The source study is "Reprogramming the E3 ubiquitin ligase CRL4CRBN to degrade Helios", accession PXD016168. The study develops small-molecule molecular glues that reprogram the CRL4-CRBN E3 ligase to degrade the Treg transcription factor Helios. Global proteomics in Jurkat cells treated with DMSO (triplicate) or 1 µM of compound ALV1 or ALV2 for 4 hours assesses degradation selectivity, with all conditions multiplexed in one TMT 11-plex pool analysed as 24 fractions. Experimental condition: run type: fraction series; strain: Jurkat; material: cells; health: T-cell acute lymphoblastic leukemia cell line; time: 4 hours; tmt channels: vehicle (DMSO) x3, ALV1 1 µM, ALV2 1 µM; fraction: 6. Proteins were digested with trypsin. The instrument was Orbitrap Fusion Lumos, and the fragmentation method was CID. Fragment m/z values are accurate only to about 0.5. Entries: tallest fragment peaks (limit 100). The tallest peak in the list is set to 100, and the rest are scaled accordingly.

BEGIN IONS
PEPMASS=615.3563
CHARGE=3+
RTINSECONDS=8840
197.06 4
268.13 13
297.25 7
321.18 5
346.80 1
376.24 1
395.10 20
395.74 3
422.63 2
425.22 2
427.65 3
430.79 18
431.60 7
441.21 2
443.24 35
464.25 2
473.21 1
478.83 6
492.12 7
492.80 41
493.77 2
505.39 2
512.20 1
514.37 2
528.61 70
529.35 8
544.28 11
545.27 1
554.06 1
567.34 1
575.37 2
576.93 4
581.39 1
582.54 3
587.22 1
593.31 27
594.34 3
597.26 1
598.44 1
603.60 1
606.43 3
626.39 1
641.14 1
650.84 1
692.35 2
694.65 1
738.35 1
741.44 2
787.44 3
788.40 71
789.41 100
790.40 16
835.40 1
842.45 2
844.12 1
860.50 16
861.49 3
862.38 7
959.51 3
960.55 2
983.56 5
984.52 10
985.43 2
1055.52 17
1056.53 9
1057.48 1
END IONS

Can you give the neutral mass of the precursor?
It is 1843.047 Da, since (m/z − 1.00728) × 3 gives that value.

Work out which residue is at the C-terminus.
Arginine, symbol R.

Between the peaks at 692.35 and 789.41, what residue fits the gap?
It works out to 97.06, which fits proline (P) (residue mass 97.05).

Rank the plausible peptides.
[TMT6plex]-GWAPFPVAPVPAHLR (prob. 99%)

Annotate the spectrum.
  593.31 y5
  297.25 y5++
  692.35 y6 +V
  789.41 y7 +P
  395.10 y7++
  860.50 y8 +A
  430.79 y8++
  959.51 y9 +V
  544.28 b3 +[TMT6plex]-GWA
  788.40 b5 +PF
  443.24 b6++ +P
  984.52 b7 +V
  492.80 b7++
  1055.52 b8 +A
  576.93 b9++ +P
  575.37 y5-H2O
  528.61 b8++ or y10++
  545.27 b3 iso1
  594.34 y5 iso1
  790.40 y7 iso1
  861.49 y8 iso1
  960.55 y9 iso1
  985.43 b7 iso1

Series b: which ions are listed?
b3, b5, b6, b7, b8 and b9.